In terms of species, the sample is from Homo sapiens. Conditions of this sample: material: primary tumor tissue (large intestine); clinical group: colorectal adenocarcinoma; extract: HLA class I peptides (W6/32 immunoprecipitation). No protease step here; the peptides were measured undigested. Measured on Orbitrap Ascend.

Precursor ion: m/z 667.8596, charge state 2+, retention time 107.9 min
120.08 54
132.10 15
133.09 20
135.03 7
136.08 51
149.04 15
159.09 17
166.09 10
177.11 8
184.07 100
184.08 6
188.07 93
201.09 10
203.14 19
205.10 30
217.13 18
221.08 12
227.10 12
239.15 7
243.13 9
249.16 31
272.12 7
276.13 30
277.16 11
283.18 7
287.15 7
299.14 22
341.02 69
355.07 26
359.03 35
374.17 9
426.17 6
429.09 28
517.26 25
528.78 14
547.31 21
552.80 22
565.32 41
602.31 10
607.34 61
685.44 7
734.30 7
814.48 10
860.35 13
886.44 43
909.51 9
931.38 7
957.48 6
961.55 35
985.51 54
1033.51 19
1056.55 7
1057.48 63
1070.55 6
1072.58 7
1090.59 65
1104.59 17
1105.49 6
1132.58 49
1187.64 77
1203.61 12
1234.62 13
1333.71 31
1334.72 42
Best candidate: FPEFERLNVAL [confident]
Error: +1.2 ppm; Matched intensity: 30%; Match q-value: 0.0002; Organism: Homo sapiens; Neutral mass: 1333.705 Da; Residues the ladder does not order: R6-N8
Fragment assignments: 1187.64 -> y10 | 1090.59 -> y9 | 120.08 -> immonium F | 1132.58 -> b9 | 1334.72 -> parent | 961.55 -> y8 | 517.26 -> b8^2+ | 203.14 -> y2 | 1033.51 -> b8 | 217.13 -> a2 | 1104.59 -> a9 | 132.10 -> y1 | 1203.61 -> b10 | 814.48 -> y7 | 602.31 -> b10^2+ | 374.17 -> b3 | 1072.58 -> y9-H2O | 685.44 -> y6